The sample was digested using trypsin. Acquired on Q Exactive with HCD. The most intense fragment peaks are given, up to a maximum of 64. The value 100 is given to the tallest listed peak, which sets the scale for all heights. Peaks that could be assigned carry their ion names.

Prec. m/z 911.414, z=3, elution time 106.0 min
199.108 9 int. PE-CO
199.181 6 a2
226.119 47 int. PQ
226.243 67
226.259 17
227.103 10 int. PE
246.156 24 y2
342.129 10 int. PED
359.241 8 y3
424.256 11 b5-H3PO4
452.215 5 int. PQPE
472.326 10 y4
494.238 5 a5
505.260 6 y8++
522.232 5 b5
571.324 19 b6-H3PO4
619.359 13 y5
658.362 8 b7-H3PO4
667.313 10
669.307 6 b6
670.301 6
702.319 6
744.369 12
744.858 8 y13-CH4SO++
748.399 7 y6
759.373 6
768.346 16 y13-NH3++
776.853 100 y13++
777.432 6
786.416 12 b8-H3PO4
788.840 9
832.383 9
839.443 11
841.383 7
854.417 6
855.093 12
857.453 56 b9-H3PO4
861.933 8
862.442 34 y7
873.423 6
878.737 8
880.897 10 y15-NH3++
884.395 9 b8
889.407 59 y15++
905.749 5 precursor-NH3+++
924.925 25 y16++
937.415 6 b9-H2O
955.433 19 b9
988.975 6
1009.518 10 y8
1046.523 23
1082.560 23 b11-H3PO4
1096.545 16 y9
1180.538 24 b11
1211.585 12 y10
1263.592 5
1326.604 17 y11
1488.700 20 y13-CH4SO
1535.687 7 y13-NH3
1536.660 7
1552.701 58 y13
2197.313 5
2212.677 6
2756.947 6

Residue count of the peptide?
It contains 24 residues.

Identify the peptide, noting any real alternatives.
LIS(ph)GAFSQAPQPEDDSFNEM(ox)LIAR
Confidence: 0.99

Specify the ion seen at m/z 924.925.
Identity of m/z 924.925: y16++ - the last 16 residues (APQPEDDSFNEMLIAR), charge 2+.

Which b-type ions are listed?
b5, b6, b8, b9 and b11.

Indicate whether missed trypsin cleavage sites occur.
Zero missed sites.